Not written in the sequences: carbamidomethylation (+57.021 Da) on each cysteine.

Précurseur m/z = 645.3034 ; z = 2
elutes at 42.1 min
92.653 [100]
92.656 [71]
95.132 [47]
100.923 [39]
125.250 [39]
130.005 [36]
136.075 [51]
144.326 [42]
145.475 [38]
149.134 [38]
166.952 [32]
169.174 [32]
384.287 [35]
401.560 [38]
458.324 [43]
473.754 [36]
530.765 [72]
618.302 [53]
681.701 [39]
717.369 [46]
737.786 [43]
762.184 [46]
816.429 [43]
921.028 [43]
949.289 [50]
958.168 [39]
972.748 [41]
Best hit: DNPM(ox)VVPVCSR (90%)
Modifications: oxidation on M4; Formula: C52H88N16O18S2; Calculated monoisotopic mass: 1288.5904 Da; Share of listed intensity explained: 17%; Protein's organism: Sparus aurata; Measured neutral mass: 1288.592 Da; Order taken from the database: D1-N2, P3-M4, P7-R11
Assignments: y9^2 at 530.765 | y5 at 618.302 | y6 at 717.369 | y7 at 816.429

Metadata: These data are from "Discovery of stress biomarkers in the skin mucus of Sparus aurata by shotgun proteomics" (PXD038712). In terms of species, the sample is from Sparus aurata. Recorded for this sample: material: skin mucus; treatment: hypoxia. Proteolytic enzyme: trypsin. Measured on Q Exactive.